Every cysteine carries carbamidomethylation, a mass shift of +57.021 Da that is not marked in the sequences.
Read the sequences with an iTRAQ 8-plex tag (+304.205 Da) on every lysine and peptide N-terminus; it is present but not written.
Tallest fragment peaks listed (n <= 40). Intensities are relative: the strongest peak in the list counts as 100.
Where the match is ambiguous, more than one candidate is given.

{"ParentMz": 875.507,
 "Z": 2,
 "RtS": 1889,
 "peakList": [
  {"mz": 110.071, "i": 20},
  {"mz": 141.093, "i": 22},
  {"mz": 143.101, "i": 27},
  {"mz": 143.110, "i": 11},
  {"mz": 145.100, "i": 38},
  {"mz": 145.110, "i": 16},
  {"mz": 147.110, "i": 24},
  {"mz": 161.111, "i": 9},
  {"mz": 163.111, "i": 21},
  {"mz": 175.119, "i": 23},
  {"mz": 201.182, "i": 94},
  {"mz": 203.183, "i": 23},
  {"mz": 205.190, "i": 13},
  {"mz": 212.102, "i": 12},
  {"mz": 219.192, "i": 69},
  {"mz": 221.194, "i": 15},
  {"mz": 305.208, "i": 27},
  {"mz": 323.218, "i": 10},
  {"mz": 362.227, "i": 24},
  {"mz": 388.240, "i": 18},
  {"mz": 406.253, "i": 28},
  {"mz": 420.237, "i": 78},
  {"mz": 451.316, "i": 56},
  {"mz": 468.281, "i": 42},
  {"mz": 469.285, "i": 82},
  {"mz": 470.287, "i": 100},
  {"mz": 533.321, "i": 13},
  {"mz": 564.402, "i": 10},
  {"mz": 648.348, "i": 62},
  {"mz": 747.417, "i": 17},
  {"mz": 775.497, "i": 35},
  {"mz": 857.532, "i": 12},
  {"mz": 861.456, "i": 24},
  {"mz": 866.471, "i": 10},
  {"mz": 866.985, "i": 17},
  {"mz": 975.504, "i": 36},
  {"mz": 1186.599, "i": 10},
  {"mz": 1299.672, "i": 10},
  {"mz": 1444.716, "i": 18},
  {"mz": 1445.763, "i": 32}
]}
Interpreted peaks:
b(1)	420.237
y(1)	451.316
b(2)	533.321
y(2)	564.402
b(3)	648.348
b(4)	747.417
y(4)	775.497
b(5)	861.456
p-NH3^2	866.985
b(6)	975.504
b(8)	1186.599
b(9)	1299.672
Peptide candidates:
#1 DLDVNNPNIK (99%)
Modified residues: only the fixed ones
Theoretical neutral mass: 1748.9882 Da
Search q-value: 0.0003
Observed mass: 1748.999 Da

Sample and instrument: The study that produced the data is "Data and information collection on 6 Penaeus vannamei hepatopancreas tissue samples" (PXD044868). The sample was prepared from Penaeus vannamei. Conditions of this sample: material: hepatopancreas; treatment: white spot syndrome virus infection; time: 12 h post infection. Protease for the digest: trypsin. MS instrument: Q Exactive HF.